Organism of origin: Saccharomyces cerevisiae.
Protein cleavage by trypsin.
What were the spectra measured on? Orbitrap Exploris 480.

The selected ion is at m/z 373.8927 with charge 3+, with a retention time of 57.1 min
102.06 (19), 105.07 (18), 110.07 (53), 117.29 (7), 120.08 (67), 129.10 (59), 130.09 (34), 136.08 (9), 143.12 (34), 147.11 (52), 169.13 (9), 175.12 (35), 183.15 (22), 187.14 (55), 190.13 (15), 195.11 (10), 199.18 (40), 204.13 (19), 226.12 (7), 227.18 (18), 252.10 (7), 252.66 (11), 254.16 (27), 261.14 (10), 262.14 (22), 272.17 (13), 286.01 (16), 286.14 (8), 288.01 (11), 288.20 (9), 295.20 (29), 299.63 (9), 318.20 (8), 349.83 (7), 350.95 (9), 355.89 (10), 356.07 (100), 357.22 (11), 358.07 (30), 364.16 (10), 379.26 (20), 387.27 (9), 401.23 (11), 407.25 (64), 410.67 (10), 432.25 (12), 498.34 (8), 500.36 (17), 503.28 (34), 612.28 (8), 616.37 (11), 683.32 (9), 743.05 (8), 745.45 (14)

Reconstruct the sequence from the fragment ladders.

A neutral mass of 1118.656 Da follows from the precursor at m/z 373.8927 with charge 3+.

From the C-terminus, the y series, with water plus one proton (19.018) as its origin:
y1 147.11: +128.09 = K
y2 262.14: +115.03 = D
y4 432.25: +170.11 = a gap that fits A + V, or G + L/I (order open)
y5 503.28: +71.03 = A
y6 616.37: +113.09 = L/I
How far from the last y ion to MH+? 503.29 = an unread stretch

Reading from the N-terminal end, the b series starts at a proton (1.007):
b? 407.25: +406.24 = an unread stretch
b? 745.45: +338.20 = an unread stretch
From the last b ion to the whole peptide (MH+, less water): 356.20 = an unread stretch

b 407.25 plus y 616.37 differs from the neutral mass plus two protons by 97.05 = P
b 745.45 plus y 432.25 differs from the neutral mass plus two protons by 57.03 = G
b 745.45 plus y 262.14 differs from the neutral mass plus two protons by 113.08 = L/I

Putting the steps together: [gap 406.24]PLAGLDK. This is not a full sequence. Read L as L or I.

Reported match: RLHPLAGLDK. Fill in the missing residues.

Gap 406.24 -> RLH (406.244)
Calculated mass 1118.656 Da; observed 1118.656 Da.

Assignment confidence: confident
Assigned peaks: b3 (407.25); y1-H2O (129.10); immonium H (110.07); y1 (147.11); y1-NH3 (130.09); y5 (503.28); y2 (262.14); a3 (379.26); b3++ (204.13); b7 (745.45); y4 (432.25); y7++ (357.22); y6 (616.37); b4++ (252.66)